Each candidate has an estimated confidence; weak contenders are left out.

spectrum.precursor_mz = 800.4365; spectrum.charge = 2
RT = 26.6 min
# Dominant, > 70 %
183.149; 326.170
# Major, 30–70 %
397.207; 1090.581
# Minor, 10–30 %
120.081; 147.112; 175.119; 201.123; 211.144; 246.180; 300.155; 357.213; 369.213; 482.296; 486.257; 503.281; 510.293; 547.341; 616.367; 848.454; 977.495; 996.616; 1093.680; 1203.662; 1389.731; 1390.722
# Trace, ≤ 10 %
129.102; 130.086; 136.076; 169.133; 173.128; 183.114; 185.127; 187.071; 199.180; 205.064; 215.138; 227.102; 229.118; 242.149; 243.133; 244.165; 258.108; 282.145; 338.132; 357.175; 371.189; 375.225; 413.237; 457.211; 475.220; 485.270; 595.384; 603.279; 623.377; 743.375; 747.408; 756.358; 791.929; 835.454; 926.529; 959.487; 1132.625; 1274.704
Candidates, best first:
#1 PLDALLETMIQEVK, secure
Modified residues: none; Calculated monoisotopic mass: 1598.8589 Da; Mass error: -0.3 ppm; Explained intensity: 80%; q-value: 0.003; Protein match: Cytochrome P450 7B1 (Cyp7b1, Q60991); Location: 147-160; Order taken from the database: P1-L2
Interpreted peaks: 129.102 y1-H2O+, 130.086 y1-NH3+, 147.112 y1+, 183.149 a2+, 185.127 internal AL, 187.071 internal DA, 201.123 internal LD-CO, 211.144 b2+, 215.138 internal LE-CO, 229.118 internal LD, 242.149 internal IQ, 243.133 internal LE, 246.180 y2+, 258.108 internal QE, 300.155 internal LDA, 326.170 b3+, 357.175 internal QEV, 357.213 y3-H2O+, 369.213 a4+, 375.225 y3+, 397.207 b4+, 413.237 internal LDAL, 475.220 internal LETM, 482.296 a5+, 485.270 y4-H2O+, 486.257 y4-NH3+, 503.281 y4+, 510.293 b5+, 595.384 a6+, 616.367 y5+, 623.377 b6+, 747.408 y6+, 791.929 parent-NH3++, 835.454 b8-H2O+, 848.454 y7+, 959.487 y8-H2O+, 977.495 y8+, 1090.581 y9+, 1203.662 y10+, 1274.704 y11+, 1389.731 y12+

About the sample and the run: organism=Mus musculus. Method study using machine learning to classify true peptide chromatographic peaks versus noise in LC-MS/MS data. Tryptic digests of a single mouse liver were analysed unlabelled for algorithm training and evaluation, and as a 1:1 mixture of light and heavy dimethyl-labelled peptides for a quantitative test. Recorded for this sample: strain: C57BL/6; material: liver; health: healthy adult male; extract: tryptic and Lys-C peptides. The sample was digested using trypsin. Measurements were performed with Q Exactive as the instrument.